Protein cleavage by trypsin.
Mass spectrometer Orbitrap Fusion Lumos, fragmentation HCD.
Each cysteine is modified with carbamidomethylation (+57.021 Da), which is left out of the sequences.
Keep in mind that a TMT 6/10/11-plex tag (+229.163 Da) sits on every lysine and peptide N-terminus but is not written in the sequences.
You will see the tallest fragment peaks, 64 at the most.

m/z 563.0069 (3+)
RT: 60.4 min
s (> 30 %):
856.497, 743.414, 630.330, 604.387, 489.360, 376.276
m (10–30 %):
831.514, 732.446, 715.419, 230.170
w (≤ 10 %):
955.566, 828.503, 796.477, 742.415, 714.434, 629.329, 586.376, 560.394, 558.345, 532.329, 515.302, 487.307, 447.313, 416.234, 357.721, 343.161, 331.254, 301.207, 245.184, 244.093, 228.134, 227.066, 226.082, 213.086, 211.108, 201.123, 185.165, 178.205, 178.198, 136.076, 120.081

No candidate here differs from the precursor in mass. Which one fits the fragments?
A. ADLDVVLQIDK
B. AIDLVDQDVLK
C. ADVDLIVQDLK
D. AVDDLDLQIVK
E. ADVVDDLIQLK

C, ADVDLIVQDLK.

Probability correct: 99%
Peak annotations:
mz,ion
630.330,b4
743.414,b5
376.276,y1
856.497,b6
489.360,y2
604.387,y3
732.446,y4
715.419,y4-NH3
230.170,tag ion
831.514,y5
416.234,b2
357.721,y4-H2O++
828.503,a6
955.566,b7
714.434,y4-H2O
515.302,b3
228.134,int VQ
343.161,int VQD
244.093,int QD
301.207,b1
586.376,y3-H2O
487.307,a3
245.184,y2++